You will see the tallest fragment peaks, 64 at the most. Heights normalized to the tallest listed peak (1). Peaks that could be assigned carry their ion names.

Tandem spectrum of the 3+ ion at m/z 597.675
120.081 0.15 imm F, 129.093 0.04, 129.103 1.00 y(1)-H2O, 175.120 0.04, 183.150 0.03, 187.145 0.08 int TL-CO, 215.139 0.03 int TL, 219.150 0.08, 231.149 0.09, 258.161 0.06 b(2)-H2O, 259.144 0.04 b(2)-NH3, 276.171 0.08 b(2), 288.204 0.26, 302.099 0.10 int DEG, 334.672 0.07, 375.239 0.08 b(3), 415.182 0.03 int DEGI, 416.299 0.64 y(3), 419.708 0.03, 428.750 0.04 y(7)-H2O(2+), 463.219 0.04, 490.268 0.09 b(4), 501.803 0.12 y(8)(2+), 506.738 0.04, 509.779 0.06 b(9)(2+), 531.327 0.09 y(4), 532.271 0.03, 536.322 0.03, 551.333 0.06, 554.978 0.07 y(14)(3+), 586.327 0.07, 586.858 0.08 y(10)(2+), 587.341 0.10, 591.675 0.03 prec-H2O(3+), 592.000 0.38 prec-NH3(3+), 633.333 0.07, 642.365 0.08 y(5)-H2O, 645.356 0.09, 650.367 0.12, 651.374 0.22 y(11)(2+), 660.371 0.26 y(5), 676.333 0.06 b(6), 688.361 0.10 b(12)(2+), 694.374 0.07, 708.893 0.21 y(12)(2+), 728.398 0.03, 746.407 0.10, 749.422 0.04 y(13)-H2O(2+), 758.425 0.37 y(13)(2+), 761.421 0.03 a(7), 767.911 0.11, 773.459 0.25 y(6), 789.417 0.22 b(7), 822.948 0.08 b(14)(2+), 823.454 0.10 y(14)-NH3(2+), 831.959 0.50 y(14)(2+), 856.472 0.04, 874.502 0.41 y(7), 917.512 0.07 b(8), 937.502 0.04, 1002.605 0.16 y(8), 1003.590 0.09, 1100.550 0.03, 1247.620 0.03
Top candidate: KFVDEGIKTLEDLRK - almost certain, 99%
PTMs: none
Protein match: DNA polymerase beta (POLB, P06746)
Location: 113-127
Species: Homo sapiens
Order taken from the database: L13-R14

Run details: Biological source: Homo sapiens. Protease used: trypsin. These are HCD spectra.